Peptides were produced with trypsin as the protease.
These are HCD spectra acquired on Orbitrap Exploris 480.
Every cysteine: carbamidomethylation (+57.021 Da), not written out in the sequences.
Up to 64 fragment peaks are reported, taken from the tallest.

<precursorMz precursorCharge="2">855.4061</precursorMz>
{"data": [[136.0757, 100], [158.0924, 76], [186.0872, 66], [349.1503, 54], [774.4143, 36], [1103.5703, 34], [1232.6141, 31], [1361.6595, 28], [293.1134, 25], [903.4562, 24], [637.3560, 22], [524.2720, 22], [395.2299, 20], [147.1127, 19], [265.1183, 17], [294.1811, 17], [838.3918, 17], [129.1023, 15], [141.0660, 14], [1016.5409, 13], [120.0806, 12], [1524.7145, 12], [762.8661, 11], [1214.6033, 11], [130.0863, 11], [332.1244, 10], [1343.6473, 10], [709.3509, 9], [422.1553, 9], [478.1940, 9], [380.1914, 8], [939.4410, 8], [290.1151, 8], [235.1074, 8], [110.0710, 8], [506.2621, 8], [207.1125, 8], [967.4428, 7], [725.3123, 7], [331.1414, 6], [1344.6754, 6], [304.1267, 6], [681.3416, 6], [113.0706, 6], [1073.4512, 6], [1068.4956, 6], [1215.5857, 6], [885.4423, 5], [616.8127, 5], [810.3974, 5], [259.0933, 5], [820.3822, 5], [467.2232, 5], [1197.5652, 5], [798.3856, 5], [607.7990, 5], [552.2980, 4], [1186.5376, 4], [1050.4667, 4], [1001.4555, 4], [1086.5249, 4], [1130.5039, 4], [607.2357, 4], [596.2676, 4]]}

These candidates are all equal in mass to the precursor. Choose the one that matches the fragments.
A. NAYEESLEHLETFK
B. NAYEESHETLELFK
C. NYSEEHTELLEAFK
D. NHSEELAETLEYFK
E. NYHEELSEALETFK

Chosen: A (NAYEESLEHLETFK).

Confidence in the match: firm
Ion assignments: 110.0710 = H immonium; 120.0806 = F immonium; 129.1023 = y(1)-H2O; 130.0863 = y(1)-NH3; 136.0757 = Y immonium; 147.1127 = y(1); 158.0924 = a(2); 186.0872 = b(2); 207.1125 = int AY-CO; 235.1074 = int AY; 259.0933 = int EE; 265.1183 = int YE-CO; 293.1134 = int YE; 294.1811 = y(2); 331.1414 = b(3)-H2O; 332.1244 = b(3)-NH3; 349.1503 = b(3); 380.1914 = int LEH; 395.2299 = y(3); 422.1553 = int YEE; 467.2232 = int SLEH; 478.1940 = b(4); 506.2621 = y(4)-H2O; 524.2720 = y(4); 607.2357 = b(5); 616.8127 = y(10)²⁺; 637.3560 = y(5); 762.8661 = y(12)²⁺; 774.4143 = y(6); 798.3856 = y(13)²⁺; 885.4423 = y(7)-H2O; 903.4562 = y(7); 1016.5409 = y(8); 1073.4512 = b(9); 1103.5703 = y(9); 1186.5376 = b(10); 1214.6033 = y(10)-H2O; 1215.5857 = y(10)-NH3; 1232.6141 = y(10); 1343.6473 = y(11)-H2O; 1361.6595 = y(11); 1524.7145 = y(12)